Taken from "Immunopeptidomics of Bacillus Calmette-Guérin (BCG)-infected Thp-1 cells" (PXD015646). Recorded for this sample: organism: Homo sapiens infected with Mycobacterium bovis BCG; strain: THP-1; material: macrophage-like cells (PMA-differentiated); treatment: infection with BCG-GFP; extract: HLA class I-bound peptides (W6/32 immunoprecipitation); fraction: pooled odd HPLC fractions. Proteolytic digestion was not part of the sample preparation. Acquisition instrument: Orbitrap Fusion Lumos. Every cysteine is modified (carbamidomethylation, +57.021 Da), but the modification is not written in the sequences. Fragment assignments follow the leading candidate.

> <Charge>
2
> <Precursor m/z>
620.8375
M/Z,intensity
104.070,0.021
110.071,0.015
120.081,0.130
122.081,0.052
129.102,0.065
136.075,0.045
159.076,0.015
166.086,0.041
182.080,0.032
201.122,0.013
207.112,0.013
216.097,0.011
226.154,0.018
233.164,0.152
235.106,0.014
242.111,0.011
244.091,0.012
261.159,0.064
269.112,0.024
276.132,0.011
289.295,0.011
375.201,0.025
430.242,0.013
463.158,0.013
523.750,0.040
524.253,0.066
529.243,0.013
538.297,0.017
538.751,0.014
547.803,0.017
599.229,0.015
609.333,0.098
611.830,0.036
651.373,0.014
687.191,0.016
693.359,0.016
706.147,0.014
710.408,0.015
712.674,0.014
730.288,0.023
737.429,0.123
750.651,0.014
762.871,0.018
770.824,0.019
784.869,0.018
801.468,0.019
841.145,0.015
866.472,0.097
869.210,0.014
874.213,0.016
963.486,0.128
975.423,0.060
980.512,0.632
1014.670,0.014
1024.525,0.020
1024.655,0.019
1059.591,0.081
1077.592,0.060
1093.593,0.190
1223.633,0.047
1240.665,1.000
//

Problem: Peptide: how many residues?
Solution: 10 residues in total.

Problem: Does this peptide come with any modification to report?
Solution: No.

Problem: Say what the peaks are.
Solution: 1240.665 [prec], 980.512 [y8], 1093.593 [y9], 233.164 [a2], 120.081 [imm F], 963.486 [y8-NH3], 737.429 [y6], 609.333 [y5], 866.472 [y7], 1059.591 [b9], 261.159 [b2], 136.075 [imm Y], 611.830 [prec-H2O++], 182.080 [y1], 375.201 [b3], 269.112 [y2], 538.297 [y4], 201.122 [int. LS], 430.242 [b7++], 244.091 [int. NE], 216.097 [int. NE-CO]

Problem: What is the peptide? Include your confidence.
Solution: FLNEKARLSY
Certainty: confident, 99%

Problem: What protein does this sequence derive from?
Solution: Protein kinase C delta type (PRKCD, Q05655, Homo sapiens), residues 637 to 646.

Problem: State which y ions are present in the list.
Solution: y1, y2, y4, y5, y6, y7, y8 and y9.

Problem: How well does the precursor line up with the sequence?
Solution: The theoretical m/z is 620.8379, which gives an error of -0.6 ppm.